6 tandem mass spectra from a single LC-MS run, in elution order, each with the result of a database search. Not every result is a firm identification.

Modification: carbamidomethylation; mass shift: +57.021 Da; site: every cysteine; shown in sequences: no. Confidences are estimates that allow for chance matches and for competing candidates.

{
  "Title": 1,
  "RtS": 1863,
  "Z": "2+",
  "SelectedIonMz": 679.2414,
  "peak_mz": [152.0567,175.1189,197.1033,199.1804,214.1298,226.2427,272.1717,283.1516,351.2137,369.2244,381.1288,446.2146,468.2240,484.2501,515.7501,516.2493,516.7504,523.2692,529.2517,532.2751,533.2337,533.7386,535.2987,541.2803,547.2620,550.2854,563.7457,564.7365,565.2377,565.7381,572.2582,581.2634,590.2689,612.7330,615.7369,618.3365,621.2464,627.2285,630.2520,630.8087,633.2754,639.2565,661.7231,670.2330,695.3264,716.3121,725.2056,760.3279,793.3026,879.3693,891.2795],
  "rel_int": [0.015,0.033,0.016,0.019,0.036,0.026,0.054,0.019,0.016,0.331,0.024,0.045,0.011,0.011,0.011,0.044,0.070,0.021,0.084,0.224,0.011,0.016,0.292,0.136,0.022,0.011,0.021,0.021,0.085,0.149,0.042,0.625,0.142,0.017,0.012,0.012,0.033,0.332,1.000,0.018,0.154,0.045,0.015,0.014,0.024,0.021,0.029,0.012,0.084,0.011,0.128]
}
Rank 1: GRS(ph)YT(ph)PS(ph)PPR
Match probability: 0.99
Measured neutral mass: 1356.468 Da | Residues the ladder does not order: G1-R2, Y4-T5, P6-S7
Labelled peaks:
* 630.2520 = precursor-H3PO4++
* 627.2285 = b5-H3PO4+
* 369.2244 = y3+
* 535.2987 = y5-H3PO4+
* 633.2754 = y5+
* 891.2795 = b7-H3PO4+
* 272.1717 = y2+
* 446.2146 = b4-H3PO4+
* 214.1298 = b2+
* 175.1189 = y1+
* 725.2056 = b5+
* 381.1288 = b3+
* 716.3121 = y6-H3PO4+
* 283.1516 = b3-H3PO4+
* 197.1033 = b2-NH3+
* 351.2137 = y3-H2O+
* 670.2330 = precursor-H2O++
* 879.3693 = y7-H3PO4+

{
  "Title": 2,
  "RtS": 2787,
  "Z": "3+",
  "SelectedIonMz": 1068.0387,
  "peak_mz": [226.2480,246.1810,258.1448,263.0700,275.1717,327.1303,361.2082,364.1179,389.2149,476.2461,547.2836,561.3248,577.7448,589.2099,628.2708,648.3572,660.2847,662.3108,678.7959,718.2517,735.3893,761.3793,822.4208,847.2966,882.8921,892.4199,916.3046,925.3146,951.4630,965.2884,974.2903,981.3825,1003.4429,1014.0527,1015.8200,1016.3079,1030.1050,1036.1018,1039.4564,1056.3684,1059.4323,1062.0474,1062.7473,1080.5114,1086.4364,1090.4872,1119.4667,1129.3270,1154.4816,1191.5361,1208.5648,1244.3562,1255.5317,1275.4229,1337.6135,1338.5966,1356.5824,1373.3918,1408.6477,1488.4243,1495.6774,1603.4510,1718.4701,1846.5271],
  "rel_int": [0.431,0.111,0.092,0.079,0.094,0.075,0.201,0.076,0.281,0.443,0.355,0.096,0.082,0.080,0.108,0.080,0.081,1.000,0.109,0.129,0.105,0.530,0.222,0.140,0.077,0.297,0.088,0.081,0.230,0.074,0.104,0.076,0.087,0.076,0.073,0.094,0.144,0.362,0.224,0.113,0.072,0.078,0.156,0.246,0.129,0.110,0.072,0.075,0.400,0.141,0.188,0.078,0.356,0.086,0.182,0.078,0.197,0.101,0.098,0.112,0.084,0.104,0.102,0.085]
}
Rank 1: VS(ph)N(deam)GDDEESDDEDDDQTTDM(ox)MVDASNQK
Match probability: 0.90
Protein's organism: Arabidopsis thaliana | Measured neutral mass: 3201.094 Da | Residues the ladder does not order: V1-D10, Q27-K28
Labelled peaks:
* 662.3108 = y6+
* 761.3793 = y7+
* 476.2461 = y4+
* 1154.4816 = y10+
* 1255.5317 = y11+
* 547.2836 = y5+
* 892.4199 = y8+
* 389.2149 = y3+
* 1039.4564 = y9+
* 1356.5824 = y12+
* 1191.5361 = y11-CH4SO+
* 1488.4243 = b13+
* 1090.4872 = y10-CH4SO+
* 678.7959 = y12++
* 628.2708 = y11++
* 1603.4510 = b14+
* 1718.4701 = b15+
* 1373.3918 = b12+
* 275.1717 = y2+
* 258.1448 = y2-NH3+
* 1275.4229 = b12-H3PO4+
* 1846.5271 = b16+
* 577.7448 = y10++
* 263.0700 = DM(ox) internal
* 1244.3562 = b11+
* 364.1179 = TDM(ox) internal
* 1129.3270 = b10+

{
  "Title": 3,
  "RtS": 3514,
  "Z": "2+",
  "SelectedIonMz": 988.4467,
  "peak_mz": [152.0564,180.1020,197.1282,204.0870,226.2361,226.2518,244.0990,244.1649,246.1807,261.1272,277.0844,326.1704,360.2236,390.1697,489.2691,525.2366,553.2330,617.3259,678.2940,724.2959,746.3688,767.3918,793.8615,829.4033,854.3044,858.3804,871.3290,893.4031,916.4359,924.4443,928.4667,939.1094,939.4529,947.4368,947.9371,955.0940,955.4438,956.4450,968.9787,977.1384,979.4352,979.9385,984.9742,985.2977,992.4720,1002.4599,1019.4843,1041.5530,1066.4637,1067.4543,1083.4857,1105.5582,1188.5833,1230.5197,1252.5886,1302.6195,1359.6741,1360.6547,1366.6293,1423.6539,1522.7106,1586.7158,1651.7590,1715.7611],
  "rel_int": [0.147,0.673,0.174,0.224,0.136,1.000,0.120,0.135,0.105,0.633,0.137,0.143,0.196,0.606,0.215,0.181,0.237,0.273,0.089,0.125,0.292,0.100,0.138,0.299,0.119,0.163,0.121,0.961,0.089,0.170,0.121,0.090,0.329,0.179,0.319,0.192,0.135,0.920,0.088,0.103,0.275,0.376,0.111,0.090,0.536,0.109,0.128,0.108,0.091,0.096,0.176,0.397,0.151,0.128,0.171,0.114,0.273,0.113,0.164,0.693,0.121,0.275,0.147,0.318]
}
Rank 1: LM(ox)EYGNMLVM(diox)EQENVK
Match probability: 0.55
Could also be: LM(ox)EYGNM(diox)LVMEQENVK - 0.30
Positional isomers that this scan does not fully resolve.
Measured neutral mass: 1974.879 Da
Labelled peaks, assuming the first:
* 956.4450 = precursor-CH4SO++
* 1423.6539 = y12+
* 261.1272 = b2+
* 390.1697 = b3+
* 979.9385 = precursor-NH3++
* 1715.7611 = y14+
* 746.3688 = y6+
* 1586.7158 = y13+
* 979.4352 = precursor-H2O++
* 617.3259 = y5+
* 553.2330 = b4+
* 489.2691 = y4+
* 360.2236 = y3+
* 525.2366 = a4+
* 197.1282 = b2-CH4SO+
* 1252.5886 = y10+
* 1366.6293 = y11+
* 858.3804 = y14++
* 326.1704 = b3-CH4SO+
* 793.8615 = y13++
* 1230.5197 = b10+
* 724.2959 = b6+
* 246.1807 = y2+

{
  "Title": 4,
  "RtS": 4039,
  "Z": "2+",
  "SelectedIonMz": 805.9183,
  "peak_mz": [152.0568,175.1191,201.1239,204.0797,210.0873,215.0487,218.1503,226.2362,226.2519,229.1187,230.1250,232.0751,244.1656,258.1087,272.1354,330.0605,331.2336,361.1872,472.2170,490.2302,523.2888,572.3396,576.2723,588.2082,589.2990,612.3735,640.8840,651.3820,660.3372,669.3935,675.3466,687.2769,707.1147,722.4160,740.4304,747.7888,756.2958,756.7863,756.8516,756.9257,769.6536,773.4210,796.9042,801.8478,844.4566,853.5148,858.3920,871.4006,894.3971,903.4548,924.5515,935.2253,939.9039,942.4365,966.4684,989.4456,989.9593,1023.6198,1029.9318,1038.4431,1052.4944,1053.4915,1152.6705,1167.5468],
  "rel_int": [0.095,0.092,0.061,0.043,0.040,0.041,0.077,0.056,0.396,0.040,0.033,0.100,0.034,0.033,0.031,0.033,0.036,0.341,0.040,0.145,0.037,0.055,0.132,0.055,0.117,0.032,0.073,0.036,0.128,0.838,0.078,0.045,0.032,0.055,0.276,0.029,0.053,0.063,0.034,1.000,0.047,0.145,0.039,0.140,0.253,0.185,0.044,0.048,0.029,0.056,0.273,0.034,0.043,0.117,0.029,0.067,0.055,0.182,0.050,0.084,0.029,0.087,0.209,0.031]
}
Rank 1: S(ph)YKEVALAPPGSIAK
Match probability: 0.99
Measured neutral mass: 1609.822 Da | Specificity: one end was not made by the enzyme | Residues the ladder does not order: P10-S12, A14-K15
Labelled peaks:
* 756.9257 = precursor-H3PO4++
* 669.3935 = y7+
* 361.1872 = b3-H3PO4+
* 740.4304 = y8+
* 924.5515 = y10+
* 844.4566 = b8-H3PO4+
* 1152.6705 = y12+
* 853.5148 = y9+
* 1023.6198 = y11+
* 490.2302 = b4-H3PO4+
* 773.4210 = b7-H3PO4+
* 660.3372 = b6-H3PO4+
* 589.2990 = b5-H3PO4+
* 942.4365 = b8+
* 218.1503 = y2+
* 640.8840 = y13++
* 201.1239 = y2-NH3+
* 588.2082 = b4+
* 722.4160 = y14++
* 572.3396 = y6+
* 871.4006 = b7+
* 687.2769 = b5+
* 229.1187 = EV internal
* 796.9042 = precursor-H2O++
* 523.2888 = PPGSIA internal
* 651.3820 = y7-H2O+
* 331.2336 = y3+

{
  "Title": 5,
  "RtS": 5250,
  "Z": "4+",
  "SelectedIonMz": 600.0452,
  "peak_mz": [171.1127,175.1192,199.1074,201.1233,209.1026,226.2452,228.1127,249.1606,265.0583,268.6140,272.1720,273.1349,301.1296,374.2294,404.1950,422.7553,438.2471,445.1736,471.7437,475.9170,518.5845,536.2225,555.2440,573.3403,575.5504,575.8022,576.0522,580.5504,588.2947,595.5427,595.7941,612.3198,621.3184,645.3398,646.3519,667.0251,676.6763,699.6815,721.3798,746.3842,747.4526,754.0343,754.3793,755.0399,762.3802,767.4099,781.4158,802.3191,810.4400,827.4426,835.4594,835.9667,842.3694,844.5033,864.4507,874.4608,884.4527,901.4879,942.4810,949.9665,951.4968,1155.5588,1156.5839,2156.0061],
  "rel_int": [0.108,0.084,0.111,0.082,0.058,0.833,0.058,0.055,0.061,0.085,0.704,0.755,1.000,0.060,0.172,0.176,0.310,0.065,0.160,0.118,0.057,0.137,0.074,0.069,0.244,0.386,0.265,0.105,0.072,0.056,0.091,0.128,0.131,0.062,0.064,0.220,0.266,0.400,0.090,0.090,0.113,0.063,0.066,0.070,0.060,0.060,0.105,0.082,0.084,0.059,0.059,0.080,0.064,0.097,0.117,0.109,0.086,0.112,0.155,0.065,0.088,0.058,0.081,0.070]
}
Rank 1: HYPTMN(deam)GVAHAFKPPLVPS(ph)PR
Match probability: 0.90
Measured neutral mass: 2396.152 Da | Residues the ladder does not order: P3-T4, N6-G7, V8-A9, A11-K13, P14-L16, P18-S19
Labelled peaks:
* 301.1296 = b2+
* 273.1349 = a2+
* 272.1720 = y2+
* 699.6815 = y19+++
* 575.8022 = precursor-H3PO4++++ M+1
* 438.2471 = y4-H3PO4+
* 576.0522 = precursor-H3PO4++++ M+2
* 575.5504 = precursor-H3PO4++++
* 422.7553 = y8-H3PO4++
* 471.7437 = y8++
* 942.4810 = y8+
* 536.2225 = y4+
* 621.3184 = b17+++
* 475.9170 = y12+++
* 747.4526 = y7-H3PO4+
* 199.1074 = PT internal
* 171.1127 = VA internal
* 844.5033 = y8-H3PO4+
* 595.7941 = precursor-NH3++++
* 951.4968 = y18-H3PO4++
* 884.4527 = y16++
* 268.6140 = y4++
* 175.1192 = y1+
* 802.3191 = b7+
* 835.9667 = y16-H3PO4++ M+1
* 555.2440 = b10++
* 588.2947 = b16+++
* 949.9665 = y17++
* 445.1736 = PTMN(deam) internal
* 754.0343 = y20+++
* 265.0583 = PS(ph) internal
* 374.2294 = y7-H3PO4++
* 835.4594 = y16-H3PO4++
* 209.1026 = AH internal
* 595.5427 = precursor-H2O++++

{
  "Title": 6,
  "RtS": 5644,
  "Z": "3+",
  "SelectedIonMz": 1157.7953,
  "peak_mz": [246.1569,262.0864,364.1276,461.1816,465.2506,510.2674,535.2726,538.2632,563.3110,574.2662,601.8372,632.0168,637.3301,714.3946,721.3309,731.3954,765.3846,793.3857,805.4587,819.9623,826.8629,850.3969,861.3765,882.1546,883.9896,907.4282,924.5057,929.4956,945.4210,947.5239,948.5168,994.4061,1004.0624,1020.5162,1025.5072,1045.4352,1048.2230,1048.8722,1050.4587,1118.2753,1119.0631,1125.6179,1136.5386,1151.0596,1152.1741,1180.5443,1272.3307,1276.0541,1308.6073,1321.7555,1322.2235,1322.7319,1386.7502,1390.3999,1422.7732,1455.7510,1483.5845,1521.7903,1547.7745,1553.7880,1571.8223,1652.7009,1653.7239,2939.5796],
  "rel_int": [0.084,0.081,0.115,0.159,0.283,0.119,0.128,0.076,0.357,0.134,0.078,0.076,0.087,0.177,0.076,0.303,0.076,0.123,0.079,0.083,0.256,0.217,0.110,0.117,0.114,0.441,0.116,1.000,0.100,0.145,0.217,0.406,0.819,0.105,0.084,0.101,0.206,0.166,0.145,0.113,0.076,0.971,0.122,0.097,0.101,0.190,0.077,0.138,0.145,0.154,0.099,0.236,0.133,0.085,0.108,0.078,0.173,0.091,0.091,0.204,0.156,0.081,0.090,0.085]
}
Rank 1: TCAQIFEEAGCDTPAS(ph)PSCGACLGGPADTYAR isolated at M+1
Match probability: 0.98
Measured neutral mass: 3470.364 Da (M+1 peak) | Residues the ladder does not order: T1-C2, A3-Q4, E7-A9, G10-T13, P14-S16, P17-C19, G20-A21, P26-D28, T29-Y30, A31-R32
Labelled peaks:
* 907.4282 = y9+
* 994.4061 = y19++
* 826.8629 = y16++
* 1180.5443 = y11+
* 1483.5845 = b13+
* 461.1816 = b4+
* 1308.6073 = y13+
* 1050.4587 = b9+
* 574.2662 = b5+
* 793.3857 = y7+
* 510.2674 = y4+
* 861.3765 = y17-H3PO4++
* 1020.5162 = y10+
* 945.4210 = y19-H3PO4++
* 246.1569 = y2+
* 262.0864 = b2+
* 721.3309 = b6+

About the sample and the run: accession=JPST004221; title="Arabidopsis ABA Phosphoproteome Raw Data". This one is from Arabidopsis thaliana. Proteolysis: trypsin. Mass spectrometer Q Exactive, fragmentation HCD.